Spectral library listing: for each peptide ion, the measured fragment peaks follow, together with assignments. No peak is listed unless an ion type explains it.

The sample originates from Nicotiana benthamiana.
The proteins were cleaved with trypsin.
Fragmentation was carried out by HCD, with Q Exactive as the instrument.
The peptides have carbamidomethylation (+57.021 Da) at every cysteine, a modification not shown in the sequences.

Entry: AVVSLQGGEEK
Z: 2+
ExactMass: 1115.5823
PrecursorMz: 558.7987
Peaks
(171.113, 69.3) b2
(270.181, 9.6) b3
(339.204, 9.4) b4-18
(462.216, 8.1) y4
(519.241, 34.0) y5
(630.275, 22.7) y6-17
(647.297, 28.8) y6
(760.385, 27.8) y7
(847.415, 100.0) y8
(946.483, 80.0) y9
END
Probability: 99%

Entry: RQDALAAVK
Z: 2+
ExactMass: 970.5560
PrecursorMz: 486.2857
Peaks
(228.170, 3.2) y2-18
(246.181, 16.9) y2
(292.660, 2.6) b5(2+)
(317.218, 5.6) y3
(328.178, 11.8) b6(2+)
(363.697, 3.2) b7(2+)
(388.254, 2.8) y4
(400.193, 9.4) b3
(471.229, 7.0) b4
(477.280, 1.6) p-18(2+)
(477.769, 4.1) p-17(2+)
(556.319, 1.8) a5
(567.284, 1.3) b5-17
(572.373, 2.5) y6
(584.314, 21.7) b5
(627.357, 5.6) a6
(638.319, 2.1) b6-17
(655.351, 47.2) b6
(698.393, 19.3) a7
(709.356, 5.8) b7-17
(726.388, 100.0) b7
(797.461, 32.8) a8
(808.430, 1.4) b8-17
(815.460, 1.1) y8
(825.455, 32.9) b8
END
Probability: 99%

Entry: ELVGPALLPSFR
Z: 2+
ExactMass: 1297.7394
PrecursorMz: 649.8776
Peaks
(169.097, 11.5) internal PA
(175.119, 15.6) y1
(185.165, 10.6) internal LV-28
(213.160, 6.8) internal LV
(215.139, 66.3) a2
(225.123, 14.5) b2-18
(226.119, 12.5) internal GPA
(243.134, 60.5) b2
(282.182, 8.2) internal PAL
(324.192, 12.5) b3-18
(325.189, 7.1) internal VGPA
(339.203, 11.3) internal GPAL
(450.770, 15.3) y8(2+)
(506.273, 65.7) y4
(619.358, 43.5) y5
(732.440, 29.7) y6
(803.478, 17.5) y7
(900.530, 57.0) y8
(957.552, 100.0) y9
(1056.625, 25.2) y10
END
Probability: 99%

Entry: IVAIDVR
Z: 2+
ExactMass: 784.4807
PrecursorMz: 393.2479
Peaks
(158.092, 4.2) y1-17
(171.113, 3.4) internal VA
(175.119, 24.2) y1
(185.165, 62.7) a2
(213.160, 19.0) b2
(257.161, 4.5) y2-17
(274.187, 86.3) y2
(284.197, 3.2) b3
(300.155, 4.3) internal AID
(389.214, 6.5) y3
(502.298, 8.7) y4
(573.336, 100.0) y5
(672.404, 29.5) y6
END
Probability: 99%

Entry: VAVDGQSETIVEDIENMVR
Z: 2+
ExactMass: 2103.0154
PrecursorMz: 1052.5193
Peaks
(171.113, 42.7) b2
(175.118, 26.9) y1
(519.271, 20.4) y4
(648.317, 26.0) y5
(761.402, 28.9) y6
(876.427, 32.4) y7
(1005.463, 54.9) y8
(1104.532, 100.0) y9
(1217.620, 42.2) y10
(1318.663, 51.3) y11
(1447.694, 34.7) y12
(1534.732, 62.2) y13
(1834.854, 13.1) y16
(1835.852, 28.8) y16+i
END
Probability: 99%